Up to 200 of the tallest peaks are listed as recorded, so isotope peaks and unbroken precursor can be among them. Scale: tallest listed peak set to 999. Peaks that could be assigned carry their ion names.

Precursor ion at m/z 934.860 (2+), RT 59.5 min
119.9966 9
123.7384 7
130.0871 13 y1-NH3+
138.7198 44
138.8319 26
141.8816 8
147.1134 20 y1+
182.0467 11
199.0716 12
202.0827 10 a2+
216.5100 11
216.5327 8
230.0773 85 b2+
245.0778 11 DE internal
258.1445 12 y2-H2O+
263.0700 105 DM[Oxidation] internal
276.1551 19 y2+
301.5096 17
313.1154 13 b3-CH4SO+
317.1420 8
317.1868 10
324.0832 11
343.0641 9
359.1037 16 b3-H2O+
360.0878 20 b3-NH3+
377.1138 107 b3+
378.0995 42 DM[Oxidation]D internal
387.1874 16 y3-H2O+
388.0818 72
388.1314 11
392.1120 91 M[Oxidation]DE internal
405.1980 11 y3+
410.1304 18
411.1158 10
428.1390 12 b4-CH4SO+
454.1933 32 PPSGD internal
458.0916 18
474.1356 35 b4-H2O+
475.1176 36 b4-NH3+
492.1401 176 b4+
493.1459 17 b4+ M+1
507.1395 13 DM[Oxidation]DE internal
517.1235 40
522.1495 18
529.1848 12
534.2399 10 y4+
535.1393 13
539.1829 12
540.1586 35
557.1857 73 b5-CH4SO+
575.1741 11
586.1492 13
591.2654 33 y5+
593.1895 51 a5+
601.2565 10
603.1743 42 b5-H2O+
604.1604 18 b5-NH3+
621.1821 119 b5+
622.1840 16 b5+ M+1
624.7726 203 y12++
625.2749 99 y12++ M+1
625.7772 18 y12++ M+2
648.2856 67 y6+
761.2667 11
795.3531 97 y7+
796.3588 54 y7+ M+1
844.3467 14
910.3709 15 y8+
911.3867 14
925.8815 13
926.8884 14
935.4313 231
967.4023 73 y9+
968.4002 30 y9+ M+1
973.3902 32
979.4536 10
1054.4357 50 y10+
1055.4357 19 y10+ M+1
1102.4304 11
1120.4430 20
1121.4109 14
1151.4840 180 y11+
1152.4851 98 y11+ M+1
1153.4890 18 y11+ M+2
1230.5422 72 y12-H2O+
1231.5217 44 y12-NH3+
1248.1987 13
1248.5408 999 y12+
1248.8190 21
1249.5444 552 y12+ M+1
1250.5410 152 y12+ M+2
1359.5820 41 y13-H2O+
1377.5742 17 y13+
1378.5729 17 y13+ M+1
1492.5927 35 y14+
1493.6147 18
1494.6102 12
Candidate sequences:
#1 NDM[Oxidation]DEPPSGDFGGEEEK (prob. 0.99)
Molecular formula: C75H109N19O35S
Calculated mass: 1867.7054 Da
Bond coverage: 15 of 16
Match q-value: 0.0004
From protein: Chromodomain-helicase-DNA-binding protein 4 (CHD4, A0A8V0ZGB8)
Position in protein: 572-588
Organism: Gallus gallus
Measured neutral mass: 1867.705 Da

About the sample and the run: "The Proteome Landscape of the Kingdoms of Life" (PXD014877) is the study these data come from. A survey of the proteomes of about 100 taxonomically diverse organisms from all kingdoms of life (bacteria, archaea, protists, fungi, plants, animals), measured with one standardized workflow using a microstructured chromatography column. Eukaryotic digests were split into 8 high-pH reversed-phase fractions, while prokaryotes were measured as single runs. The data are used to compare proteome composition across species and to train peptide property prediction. Sample conditions: organism: Gallus gallus; fraction: high-pH fraction 7. Cleavage enzyme: trypsin. Spectra were recorded on Q Exactive using HCD fragmentation.